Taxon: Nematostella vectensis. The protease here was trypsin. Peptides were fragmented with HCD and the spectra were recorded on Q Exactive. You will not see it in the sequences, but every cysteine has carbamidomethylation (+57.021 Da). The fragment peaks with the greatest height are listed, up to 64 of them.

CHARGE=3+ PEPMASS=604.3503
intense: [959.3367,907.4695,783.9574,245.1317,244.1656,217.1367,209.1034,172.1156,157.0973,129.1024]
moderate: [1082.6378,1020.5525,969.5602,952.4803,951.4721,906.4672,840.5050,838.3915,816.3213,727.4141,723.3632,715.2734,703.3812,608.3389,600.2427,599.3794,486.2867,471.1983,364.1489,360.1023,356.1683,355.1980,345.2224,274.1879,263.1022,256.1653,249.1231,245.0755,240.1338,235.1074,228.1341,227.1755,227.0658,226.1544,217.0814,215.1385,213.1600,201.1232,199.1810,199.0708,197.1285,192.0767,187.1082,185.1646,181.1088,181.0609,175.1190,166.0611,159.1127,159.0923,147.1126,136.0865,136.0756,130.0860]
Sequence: MLLNEKLEQLLLEPK, probability 0.99
Monoisotopic mass: 1810.0274 Da
Error: +0.9 ppm
Intensity explained: 37%
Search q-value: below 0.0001
Species: Nematostella vectensis
Observed mass: 1810.029 Da
Ions assigned: y1 = 147.1126; y2 = 244.1656; y3^2+ = 187.1082; y4 = 486.2867; y5 = 599.3794; y7 = 840.5050; y8 = 969.5602; y9 = 1082.6378; y12^2+ = 727.4141; y13^2+ = 783.9574; b2 = 245.1317; y1-H2O = 129.1024; y1-NH3 = 130.0860; y2-H2O = 226.1544; y3-H2O = 355.1980; a2 = 217.1367